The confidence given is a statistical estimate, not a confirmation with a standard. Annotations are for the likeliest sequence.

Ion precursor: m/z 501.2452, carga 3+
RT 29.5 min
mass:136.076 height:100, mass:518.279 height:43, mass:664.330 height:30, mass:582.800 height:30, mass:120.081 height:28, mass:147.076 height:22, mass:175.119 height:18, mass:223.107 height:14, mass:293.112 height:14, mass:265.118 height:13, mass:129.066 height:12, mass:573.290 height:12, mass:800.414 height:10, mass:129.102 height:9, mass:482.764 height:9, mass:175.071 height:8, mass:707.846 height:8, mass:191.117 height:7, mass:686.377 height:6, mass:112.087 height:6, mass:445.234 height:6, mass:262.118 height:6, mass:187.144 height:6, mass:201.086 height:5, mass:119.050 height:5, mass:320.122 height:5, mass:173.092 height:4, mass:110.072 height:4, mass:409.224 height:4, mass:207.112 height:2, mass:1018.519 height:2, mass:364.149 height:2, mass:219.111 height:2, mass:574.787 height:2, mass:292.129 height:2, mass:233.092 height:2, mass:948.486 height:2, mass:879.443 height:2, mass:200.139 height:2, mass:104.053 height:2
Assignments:
175.12: y1
409.22: y6(2+)
482.76: y7(2+)
518.28: y8(2+)
582.80: y9(2+)
664.33: y10(2+)
707.85: y11(2+)
175.07: b2
445.23: y3-17
573.29: y4-17
686.38: y5-17
800.41: y6-17
1018.52: y8-17
320.12: b3-18
147.08: a2
173.09: EA-28 internal
191.12: AF-28 internal
201.09: EA internal
219.11: AF internal
262.12: FN internal
265.12: YE-28 internal
293.11: YE internal
364.15: YEA internal
104.05: imm M
112.09: imm R-17
120.08: imm F
136.08: imm Y
Candidate: SSYEAFNIQMRR
Estimated confidence: 0.99
Runners-up: none
PTMs: none; Precursor error: -0.4 ppm; Explained intensity: 86%; Cleavages seen: 7 of 11; Neutral mass: 1500.714 Da

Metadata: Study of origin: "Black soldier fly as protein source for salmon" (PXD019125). Derived from Salmo salar. Sample conditions: material: skin mucus; time: 7 weeks of feeding. Proteins were proteolysed with trypsin. Recorded with HCD fragmentation (instrument: Q Exactive).